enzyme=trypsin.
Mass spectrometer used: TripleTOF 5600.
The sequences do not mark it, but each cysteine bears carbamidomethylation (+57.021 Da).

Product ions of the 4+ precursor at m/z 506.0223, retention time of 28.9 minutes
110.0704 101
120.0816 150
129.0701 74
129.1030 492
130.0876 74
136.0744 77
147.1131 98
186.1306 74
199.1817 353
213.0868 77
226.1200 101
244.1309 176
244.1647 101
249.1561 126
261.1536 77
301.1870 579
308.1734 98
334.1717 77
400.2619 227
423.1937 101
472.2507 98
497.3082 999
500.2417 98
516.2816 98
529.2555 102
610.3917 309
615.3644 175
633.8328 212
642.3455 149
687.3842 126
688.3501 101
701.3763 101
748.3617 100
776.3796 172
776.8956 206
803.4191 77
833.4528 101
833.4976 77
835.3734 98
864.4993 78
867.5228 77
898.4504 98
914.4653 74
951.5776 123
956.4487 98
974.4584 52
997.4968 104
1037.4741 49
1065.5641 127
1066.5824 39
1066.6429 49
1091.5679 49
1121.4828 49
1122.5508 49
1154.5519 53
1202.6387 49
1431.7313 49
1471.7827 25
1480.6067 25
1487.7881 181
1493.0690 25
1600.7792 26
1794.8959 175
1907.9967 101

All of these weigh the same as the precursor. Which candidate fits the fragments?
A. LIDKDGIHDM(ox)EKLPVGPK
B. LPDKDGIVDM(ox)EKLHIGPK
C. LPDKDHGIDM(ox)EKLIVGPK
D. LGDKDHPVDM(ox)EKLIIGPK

A fits best. The number of matched b and y ions is 13 for A, 4 for B, 6 for C and 5 for D.

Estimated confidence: firm, 99%
Assigned peaks: 110.0704 H immonium | 129.1030 y1-H2O | 130.0876 y1-NH3 | 147.1131 y1 | 199.1817 a2 | 244.1309 int(DK) | 244.1647 y2 | 249.1561 y5(2+) | 301.1870 y3 | 308.1734 int(GIH) | 400.2619 y4 | 497.3082 y5 | 610.3917 y6 | 633.8328 y11(2+) | 642.3455 b6 | 867.5228 y8 | 1154.5519 b10 | 1487.7881 y14-CH4SO | 1794.8959 y16 | 1907.9967 y17